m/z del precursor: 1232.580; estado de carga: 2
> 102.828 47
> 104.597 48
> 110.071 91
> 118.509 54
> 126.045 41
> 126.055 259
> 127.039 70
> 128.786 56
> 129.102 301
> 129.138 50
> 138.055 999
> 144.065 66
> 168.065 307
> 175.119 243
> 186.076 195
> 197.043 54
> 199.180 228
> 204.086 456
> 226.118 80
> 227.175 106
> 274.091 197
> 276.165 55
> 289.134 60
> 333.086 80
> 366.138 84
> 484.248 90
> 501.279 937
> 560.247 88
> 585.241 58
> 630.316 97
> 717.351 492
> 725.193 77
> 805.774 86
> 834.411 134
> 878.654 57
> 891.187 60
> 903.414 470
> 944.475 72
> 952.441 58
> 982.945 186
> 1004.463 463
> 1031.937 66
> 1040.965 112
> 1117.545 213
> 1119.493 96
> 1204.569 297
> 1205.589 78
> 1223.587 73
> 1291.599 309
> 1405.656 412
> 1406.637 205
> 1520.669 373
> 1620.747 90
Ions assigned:
175.119 → y1 +R
276.165 → y2 +T
501.279 → y4 +PQ
630.316 → y5 +E
717.351 → y6 +S
903.414 → y8 +GE
1004.463 → y9 +T
1117.545 → y10 +L
1204.569 → y11 +S
1291.599 → y12 +S
1405.656 → y13 +N
1520.669 → y14 +D
982.945 → y18 2+
1119.493 → y21 2+ +SAN(deam)
227.175 → b2 +II
944.475 → b9
484.248 → y4-NH3
1031.937 → y19-NH3 2+
199.180 → a2
1223.587 → parent-H2O 2+
226.118 → PQ internal
289.134 → C(cam)K internal
333.086 → N(deam)GC(cam) internal
Interpretation: IISAN(deam)GC(cam)KVDNSSLTGESEPQTR, 99%
Molecular formula: C99H166N30O41S; Calculated mass: 2463.1547 Da; Backbone bonds with an ion: 14 of 22; Protein match: Sodium/potassium-transporting ATPase subunit alpha-1 (ATP1A1, P05023)

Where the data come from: Source species: Homo sapiens. Cells stimulated with interleukin 1-beta, fractionated into cytoplasmic protein fraction, digested for bottom-up proteomics; data-dependent acquisition on a Q Exactive orbitrap, MaxQuant label-free quantification. Recorded for this sample: material: primary fibroblasts; treatment: interleukin 1-beta; extract: cytoplasmic fraction; method: Q Exactive, data-dependent, label-free. The peptides result from digestion with trypsin. The fragmentation method was HCD.